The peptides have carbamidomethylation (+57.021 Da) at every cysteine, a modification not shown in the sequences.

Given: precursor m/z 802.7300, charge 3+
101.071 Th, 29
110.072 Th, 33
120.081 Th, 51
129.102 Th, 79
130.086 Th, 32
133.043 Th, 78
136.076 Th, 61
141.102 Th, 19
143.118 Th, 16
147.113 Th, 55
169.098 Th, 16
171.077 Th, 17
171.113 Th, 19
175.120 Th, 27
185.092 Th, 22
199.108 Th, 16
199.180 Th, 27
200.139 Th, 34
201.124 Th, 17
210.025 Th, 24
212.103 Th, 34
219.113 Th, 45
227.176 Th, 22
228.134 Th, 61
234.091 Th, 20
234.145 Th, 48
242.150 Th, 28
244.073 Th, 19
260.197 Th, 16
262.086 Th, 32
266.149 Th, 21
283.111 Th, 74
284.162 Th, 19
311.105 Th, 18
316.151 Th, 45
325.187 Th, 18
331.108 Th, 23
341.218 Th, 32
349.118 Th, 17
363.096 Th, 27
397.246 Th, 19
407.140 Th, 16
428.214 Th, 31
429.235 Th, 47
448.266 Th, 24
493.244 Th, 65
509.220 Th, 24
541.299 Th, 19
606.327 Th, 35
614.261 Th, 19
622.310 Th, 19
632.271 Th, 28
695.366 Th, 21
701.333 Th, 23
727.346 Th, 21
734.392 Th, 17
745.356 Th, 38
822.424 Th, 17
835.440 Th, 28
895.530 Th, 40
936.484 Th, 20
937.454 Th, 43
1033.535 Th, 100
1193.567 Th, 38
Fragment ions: 147.113 (y(1)), 234.145 (y(2)), 493.244 (y(4)), 606.327 (y(5)), 734.392 (y(6)), 835.440 (y(7)), 936.484 (y(8)), 1033.535 (y(9)), 1193.567 (y(10)), 262.086 (b(2)), 349.118 (b(3)), 632.271 (b(6)), 745.356 (b(7)), 129.102 (y(1)-H2O), 130.086 (y(1)-NH3), 822.424 (y(14)-H2O^2), 244.073 (b(2)-H2O), 331.108 (b(3)-H2O), 614.261 (b(6)-H2O), 727.346 (b(7)-H2O), 133.043 (a(1)), 234.091 (a(2)), 266.149 (int. PSV-H2O), 284.162 (int. PSV), 341.218 (int. LLN), 397.246 (int. PSVL), 428.214 (int. PTTQ), 541.299 (int. PTTQI), 701.333 (int. PTTQIC), 101.071 (Imm-Q)
Peptide matches:
#1 CTSPSVLLNLQCPTTQICVSK - 99%
Modified residues: only the fixed ones | Chemical formula: C100H172N28O34S3 | Calculated monoisotopic mass: 2405.1753 Da | Mass error: -3.0 ppm | Intensity explained: 50% | Bonds covered: 13 of 20 | From protein: Choline transporter-like protein 5 (SLC44A5, Q8NCS7) | Position in protein: 100-120 | Protein's organism: Homo sapiens | Measured neutral mass: 2405.168 Da

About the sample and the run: The sample material stems from Homo sapiens. The sample: material: ejaculated spermatozoa. Proteins were subjected to digestion with trypsin. Peptides were fragmented with HCD.